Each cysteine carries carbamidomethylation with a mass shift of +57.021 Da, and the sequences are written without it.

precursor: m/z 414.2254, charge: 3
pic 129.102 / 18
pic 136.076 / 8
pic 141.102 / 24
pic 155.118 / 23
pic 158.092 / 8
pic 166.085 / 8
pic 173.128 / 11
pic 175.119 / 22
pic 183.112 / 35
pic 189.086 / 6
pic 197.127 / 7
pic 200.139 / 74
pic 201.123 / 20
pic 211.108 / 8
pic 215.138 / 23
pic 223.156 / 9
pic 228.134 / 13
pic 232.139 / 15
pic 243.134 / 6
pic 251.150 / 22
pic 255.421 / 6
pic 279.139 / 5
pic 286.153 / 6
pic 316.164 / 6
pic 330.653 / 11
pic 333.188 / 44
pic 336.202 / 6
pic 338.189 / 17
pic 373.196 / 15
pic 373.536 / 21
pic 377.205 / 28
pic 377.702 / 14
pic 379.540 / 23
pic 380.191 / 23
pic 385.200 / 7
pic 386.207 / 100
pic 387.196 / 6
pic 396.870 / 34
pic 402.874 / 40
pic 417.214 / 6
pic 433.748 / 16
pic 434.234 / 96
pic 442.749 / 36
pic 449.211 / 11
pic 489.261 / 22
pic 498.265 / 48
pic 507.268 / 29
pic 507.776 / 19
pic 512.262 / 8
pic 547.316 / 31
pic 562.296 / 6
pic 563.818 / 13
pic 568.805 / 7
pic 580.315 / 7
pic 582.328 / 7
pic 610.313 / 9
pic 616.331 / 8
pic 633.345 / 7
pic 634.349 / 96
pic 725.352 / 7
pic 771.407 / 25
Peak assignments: 175.119 y1 +R, 232.139 y2 +G, 333.188 y3 +T, 434.234 y4 +T, 547.316 y5 +L, 634.349 y6 +S, 771.407 y7 +H, 386.207 y7 2+, 442.749 y8 2+ +L, 507.268 y9 2+ +E, 563.818 y10 2+ +L, 228.134 b2 +NL, 158.092 y1-NH3, 316.164 y3-NH3, 616.331 y6-H2O, 377.205 y7-H2O 2+, 433.748 y8-H2O 2+, 498.265 y9-H2O 2+, 211.108 b2-NH3, 200.139 a2, 173.128 internal SL-CO, 183.112 internal SL-H2O, 197.127 internal LT-H2O, 201.123 internal SL, 215.138 internal LT, 223.156 internal LH-CO, 243.134 internal LE, 251.150 internal LH, 380.191 internal ELH
Interpretation: NLELHSLTTGR
How sure: high, 99%
Chemical formula: C52H89N17O18 | Calculated mass: 1239.6571 Da | Intensity explained: 68% | Bonds covered: 10 of 10 | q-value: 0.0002 | Protein: Proteasome subunit beta (Psmb7, G3I9D3) | Residues: 105-115 | Measured neutral mass: 1239.654 Da | Specificity: one end was not made by the enzyme | Order taken from the database: none

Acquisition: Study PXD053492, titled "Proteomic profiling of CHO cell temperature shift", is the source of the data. Source organism: Cricetulus griseus. Sample details: strain: CHO-K1 (monoclonal antibody producing); material: cells; medium: SFM-II; treatment: temperature shift to 31 °C. Protein cleavage by trypsin. The measurements used Orbitrap Eclipse as the mass spectrometer and HCD for fragmentation.